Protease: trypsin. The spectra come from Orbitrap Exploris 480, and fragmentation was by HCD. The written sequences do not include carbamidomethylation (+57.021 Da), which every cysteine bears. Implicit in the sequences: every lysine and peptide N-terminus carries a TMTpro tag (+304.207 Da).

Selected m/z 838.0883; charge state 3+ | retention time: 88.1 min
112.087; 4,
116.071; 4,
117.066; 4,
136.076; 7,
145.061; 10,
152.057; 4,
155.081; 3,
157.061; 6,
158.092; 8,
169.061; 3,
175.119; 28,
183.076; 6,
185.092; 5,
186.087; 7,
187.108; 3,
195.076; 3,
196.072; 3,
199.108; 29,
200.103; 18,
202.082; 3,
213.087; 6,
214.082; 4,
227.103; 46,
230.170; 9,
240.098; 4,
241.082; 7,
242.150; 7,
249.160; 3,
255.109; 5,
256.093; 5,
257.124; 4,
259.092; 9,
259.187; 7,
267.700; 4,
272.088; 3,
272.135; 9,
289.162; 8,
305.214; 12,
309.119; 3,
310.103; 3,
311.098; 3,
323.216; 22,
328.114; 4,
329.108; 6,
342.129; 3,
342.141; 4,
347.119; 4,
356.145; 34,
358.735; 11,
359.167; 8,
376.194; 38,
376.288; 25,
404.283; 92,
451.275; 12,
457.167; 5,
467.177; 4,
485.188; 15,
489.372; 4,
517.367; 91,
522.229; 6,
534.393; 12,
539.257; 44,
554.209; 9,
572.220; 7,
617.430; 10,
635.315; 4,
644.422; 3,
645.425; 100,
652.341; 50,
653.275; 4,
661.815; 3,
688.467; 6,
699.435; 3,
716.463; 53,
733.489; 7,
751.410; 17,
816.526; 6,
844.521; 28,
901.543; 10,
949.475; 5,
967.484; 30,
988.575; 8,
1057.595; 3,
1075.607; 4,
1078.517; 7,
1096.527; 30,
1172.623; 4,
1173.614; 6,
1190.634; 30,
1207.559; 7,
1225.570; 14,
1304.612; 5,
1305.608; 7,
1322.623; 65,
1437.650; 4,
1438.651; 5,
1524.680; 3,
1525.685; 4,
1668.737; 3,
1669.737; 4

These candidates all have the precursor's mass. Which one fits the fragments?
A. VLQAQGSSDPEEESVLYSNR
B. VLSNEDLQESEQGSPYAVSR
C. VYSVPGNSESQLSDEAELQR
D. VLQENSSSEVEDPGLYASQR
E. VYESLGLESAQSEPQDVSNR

A (VLQAQGSSDPEEESVLYSNR). The counts of b and y ions that match are 23 for A, 5 for B, 2 for C, 4 for D and 4 for E.

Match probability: 99%
Assignments: 645.43: b3, 404.28: b1, 517.37: b2, 1322.62: y11, 716.46: b4, 652.34: y5, 227.10: int(PE), 539.26: y4, 376.19: y3, 356.15: int(PEE), 1190.63: b9, 1096.53: y9, 967.48: y8, 199.11: int(PE-28), 175.12: y1, 844.52: b5, 376.29: a1, 200.10: int(QA), 751.41: y6, 485.19: int(PEEE), 1225.57: y10, 305.21: whole tag, 145.06: int(GS), 617.43: a3, 901.54: b6, 259.09: int(EE), 272.14: y2-17, 988.58: b7, 289.16: y2, 158.09: y1-17, 359.17: y3-17, 186.09: int(QG), 1305.61: y11-18 isotope, 241.08: int(EE-18), 136.08: Imm-Y, 1078.52: y9-18, 242.15: int(LQ), 1207.56: y10-18, 572.22: int(PEEES), 688.47: a4, 522.23: y4-17, 1173.61: b9-17, 213.09: int(DP), 816.53: a5, 949.48: y8-18, 185.09: int(DP-28), 1304.61: y11-18, 1438.65: y12 isotope, 347.12: int(GSSD), 112.09: Imm-R-17, 117.07: int(GS-28), 257.12: int(AQG), 1525.69: y13 isotope, 489.37: a2, 1172.62: b9-18, 1437.65: y12, 1669.74: y15 isotope, 1075.61: b8, 635.32: y5-17, 1057.60: b8-18, 1524.68: y13, 202.08: int(SN), 699.44: b4-17, 1668.74: y15, 661.82: y11^2, 187.11: int(SV), 342.13: int(DPE)